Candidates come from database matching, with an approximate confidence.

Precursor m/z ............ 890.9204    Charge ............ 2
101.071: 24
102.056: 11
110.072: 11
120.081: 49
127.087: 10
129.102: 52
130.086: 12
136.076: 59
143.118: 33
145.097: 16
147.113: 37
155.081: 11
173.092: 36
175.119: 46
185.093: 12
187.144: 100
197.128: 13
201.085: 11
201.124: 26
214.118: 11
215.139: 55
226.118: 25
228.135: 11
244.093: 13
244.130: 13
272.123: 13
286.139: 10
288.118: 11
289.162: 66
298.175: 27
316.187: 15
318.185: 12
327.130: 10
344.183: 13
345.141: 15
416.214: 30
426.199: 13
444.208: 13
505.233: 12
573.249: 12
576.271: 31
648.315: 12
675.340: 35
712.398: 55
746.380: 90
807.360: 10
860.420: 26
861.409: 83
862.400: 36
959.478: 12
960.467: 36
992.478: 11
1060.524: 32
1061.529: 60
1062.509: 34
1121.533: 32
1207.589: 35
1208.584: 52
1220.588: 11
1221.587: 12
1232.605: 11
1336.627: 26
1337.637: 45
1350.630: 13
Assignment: TADGVEFTVN[Deamidated]AVATDNR
Posterior probability: 98%
PTMs: deamidation on N10
Calculated mass: 1779.8275 Da
Intensity explained: 48%
Cleavages seen: 14 of 16
Taxon: Chlorella vulgaris
Ion assignments: y1+ +R (175.119) | y2+ +N (289.162) | y4+ +TD (505.233) | y5+ +A (576.271) | y6+ +V (675.340) | y7+ +A (746.380) | y8+ +N[Deamidated] (861.409) | y9+ +V (960.467) | y10+ +T (1061.529) | y11+ +F (1208.584) | y12+ +E (1337.637) | b2+ +TA (173.092) | b3+ +D (288.118) | b4+ +G (345.141) | b5+ +V (444.208) | b6+ +E (573.249) | b2-H2O+ (155.081) | b4-H2O+ (327.130) | b5-H2O+ (426.199) | a2+ (145.097) | a5+ (416.214) | internal TV (201.124) | internal ADG (244.093) | internal DGV (272.123) | internal GVE (286.139) | imm(E) (102.056) | imm(F) (120.081)

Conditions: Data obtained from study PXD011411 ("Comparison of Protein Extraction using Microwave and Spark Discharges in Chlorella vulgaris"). The sample comes from Chlorella vulgaris. Conditions of this sample: material: whole cells; treatment: spark discharge; extract: pellet; time: directly processed. The proteins were cleaved with trypsin. Run on Q Exactive, fragmented with HCD.